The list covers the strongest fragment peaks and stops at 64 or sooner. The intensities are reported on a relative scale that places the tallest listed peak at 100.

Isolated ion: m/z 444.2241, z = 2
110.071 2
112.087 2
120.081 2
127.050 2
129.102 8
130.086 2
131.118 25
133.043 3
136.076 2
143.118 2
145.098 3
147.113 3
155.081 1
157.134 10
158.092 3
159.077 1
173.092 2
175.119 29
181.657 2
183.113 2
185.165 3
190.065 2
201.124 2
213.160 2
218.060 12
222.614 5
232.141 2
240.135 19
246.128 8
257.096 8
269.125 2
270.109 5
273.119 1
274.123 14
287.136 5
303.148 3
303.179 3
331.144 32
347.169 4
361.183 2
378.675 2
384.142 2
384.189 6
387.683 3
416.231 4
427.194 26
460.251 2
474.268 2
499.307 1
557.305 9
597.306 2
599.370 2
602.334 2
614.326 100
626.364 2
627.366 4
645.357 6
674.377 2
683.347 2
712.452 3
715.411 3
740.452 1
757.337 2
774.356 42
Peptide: LC[+57.0215]GLPGDR
How sure: 99%
PTMs: carbamidomethylation on C2
Molecular formula: C36H62N12O12S
Precursor error: +0.6 ppm
Cleavages seen: 6 of 7
Source protein: Long-chain-fatty-acid--AMP ligase FadD26 (fadD26, P9WQ43)
Residues: 59-66
Neutral mass: 886.434 Da
Residues the ladder does not order: G6-D7
Explained peaks:
112.087,imm R-NH3
133.043,imm C(cam)
155.081,int(PG)
158.092,y1-NH3+
175.119,y1+
190.065,int(C[+57.0215]G-CO)
218.060,int(C[+57.0215]G)
222.614,y4++
246.128,a2+
270.109,int(PGD)
273.119,y2-NH3+
274.123,b2+
303.148,a3+
331.144,b3+
347.169,y3+
378.675,y7-H2O++
387.683,y7++
427.194,y4-NH3+
557.305,y5+
597.306,y6-NH3+
614.326,y6+
757.337,y7-NH3+
774.356,y7+

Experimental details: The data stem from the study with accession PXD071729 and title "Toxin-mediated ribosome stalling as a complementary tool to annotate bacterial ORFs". The analysed material came from Mycobacterium tuberculosis H37Rv. enzyme=trypsin. The instrument in this experiment was Orbitrap Eclipse.